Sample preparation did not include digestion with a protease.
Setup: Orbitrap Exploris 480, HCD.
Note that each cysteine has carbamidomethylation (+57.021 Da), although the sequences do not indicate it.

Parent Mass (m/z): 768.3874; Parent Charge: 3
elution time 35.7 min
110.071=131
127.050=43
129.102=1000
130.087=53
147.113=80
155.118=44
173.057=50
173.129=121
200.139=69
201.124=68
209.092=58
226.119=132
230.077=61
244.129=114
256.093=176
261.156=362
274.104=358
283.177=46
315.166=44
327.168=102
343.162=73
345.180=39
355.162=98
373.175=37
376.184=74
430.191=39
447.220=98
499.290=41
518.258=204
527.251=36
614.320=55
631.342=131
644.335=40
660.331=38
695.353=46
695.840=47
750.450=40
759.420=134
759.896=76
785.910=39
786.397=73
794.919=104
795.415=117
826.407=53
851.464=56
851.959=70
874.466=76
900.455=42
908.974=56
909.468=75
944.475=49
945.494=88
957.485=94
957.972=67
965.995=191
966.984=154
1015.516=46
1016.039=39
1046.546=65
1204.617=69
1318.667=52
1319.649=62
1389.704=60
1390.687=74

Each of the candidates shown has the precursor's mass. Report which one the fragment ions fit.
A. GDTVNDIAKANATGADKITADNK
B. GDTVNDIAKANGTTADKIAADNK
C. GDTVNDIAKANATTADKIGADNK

Select B (GDTVNDIAKANGTTADKIAADNK).

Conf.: 99%
Peak annotations: 147.113 y1, 261.156 y2, 376.184 y3, 447.220 y4, 518.258 y5, 631.342 y6, 874.466 y8, 945.494 y9, 1046.546 y10, 1204.617 y12, 1318.667 y13, 1389.704 y14, 695.353 y14^2, 794.919 y16^2, 851.464 y17^2, 908.974 y18^2, 965.995 y19^2, 173.057 b2, 274.104 b3, 373.175 b4, 129.102 y1-H2O, 130.087 y1-NH3, 244.129 y2-NH3, 430.191 y4-NH3, 614.320 y6-NH3, 785.910 y16-H2O^2, 900.455 y18-NH3^2, 957.485 y19-NH3^2, 256.093 b3-H2O, 355.162 b4-H2O, 345.180 a4, 173.129 internal TV-CO, 200.139 internal AK, 201.124 internal TV, 230.077 internal ND, 315.166 internal TVN, 343.162 internal NDI, 795.415 y16^2+i, 851.959 y17^2+i, 909.468 y18^2+i